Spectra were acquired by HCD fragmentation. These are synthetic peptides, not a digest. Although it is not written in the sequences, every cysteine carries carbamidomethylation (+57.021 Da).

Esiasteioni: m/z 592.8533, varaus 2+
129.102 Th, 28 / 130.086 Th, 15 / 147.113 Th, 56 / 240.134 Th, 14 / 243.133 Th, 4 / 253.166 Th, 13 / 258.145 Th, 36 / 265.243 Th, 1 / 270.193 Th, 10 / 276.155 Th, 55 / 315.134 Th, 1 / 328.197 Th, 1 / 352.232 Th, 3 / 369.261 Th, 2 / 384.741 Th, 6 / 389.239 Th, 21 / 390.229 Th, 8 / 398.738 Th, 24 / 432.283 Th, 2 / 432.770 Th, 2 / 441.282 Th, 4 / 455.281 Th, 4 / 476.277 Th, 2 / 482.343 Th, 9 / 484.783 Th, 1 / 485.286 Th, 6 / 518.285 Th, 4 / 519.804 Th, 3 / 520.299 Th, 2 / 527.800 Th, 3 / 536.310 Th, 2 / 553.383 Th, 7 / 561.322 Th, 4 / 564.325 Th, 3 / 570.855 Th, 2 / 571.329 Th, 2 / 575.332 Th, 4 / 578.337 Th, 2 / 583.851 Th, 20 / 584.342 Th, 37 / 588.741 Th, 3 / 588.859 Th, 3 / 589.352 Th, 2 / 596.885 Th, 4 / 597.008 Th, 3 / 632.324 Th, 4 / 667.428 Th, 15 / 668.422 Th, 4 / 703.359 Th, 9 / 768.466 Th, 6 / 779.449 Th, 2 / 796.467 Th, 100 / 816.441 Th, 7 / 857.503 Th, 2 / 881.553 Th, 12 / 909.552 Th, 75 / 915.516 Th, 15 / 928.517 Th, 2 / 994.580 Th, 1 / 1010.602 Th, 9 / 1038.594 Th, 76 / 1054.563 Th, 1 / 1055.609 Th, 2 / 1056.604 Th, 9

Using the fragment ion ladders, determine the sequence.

Neutral mass 1183.692 Da (precursor m/z 592.8533, 2+).

y ladder, starting at 19.018 for water plus a proton, read from the C-terminus:
y1 147.113: +128.095 = K
y2 276.155: +129.042 = E
y3 389.239: +113.084 = L/I
y4 518.285: +129.046 = E
y5 632.324: +114.039 = N
y6 703.359: +71.035 = A
y7 816.441: +113.082 = L/I
y8 915.516: +99.075 = V
MH+ - last y ion: 269.18 = tentatively L/I + R, order unknown

Here is the b series, read from the N-terminus and starting from a proton (1.007):
b2 270.193: +269.186 = tentatively L/I + R, order unknown
b3 369.261: +99.068 = V
b4 482.343: +113.082 = L/I
b5 553.383: +71.040 = A
b6 667.428: +114.045 = N
b7 796.467: +129.039 = E
b8 909.552: +113.085 = L/I
b9 1038.594: +129.042 = E
MH+ - H2O - last b ion: 128.09 = K

So far the sequence reads <gap 269.186>VLANELEK, with masses in place of the unread parts. Read L as L or I.

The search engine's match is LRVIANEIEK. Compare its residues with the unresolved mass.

269.186: LR, 269.185 by calculation
Peptide mass: 1183.692 Da (calculated).

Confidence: 0.99
Peak annotations:
- 147.113: y(1)
- 276.155: y(2)
- 389.239: y(3)
- 518.285: y(4)
- 632.324: y(5)
- 703.359: y(6)
- 816.441: y(7)
- 915.516: y(8)
- 536.310: y(9)++
- 270.193: b(2)
- 369.261: b(3)
- 482.343: b(4)
- 553.383: b(5)
- 667.428: b(6)
- 796.467: b(7)
- 398.738: b(7)++
- 909.552: b(8)
- 455.281: b(8)++
- 1038.594: b(9)
- 519.804: b(9)++
- 129.102: y(1)-H2O
- 130.086: y(1)-NH3
- 258.145: y(2)-H2O
- 527.800: y(9)-NH3++
- 253.166: b(2)-NH3
- 352.232: b(3)-NH3
- 779.449: b(7)-NH3
- 390.229: b(7)-NH3++
- 881.553: a(8)
- 1010.602: a(9)
- 583.851: prec-H2O++
- 584.342: prec-NH3++
- 243.133: int. EI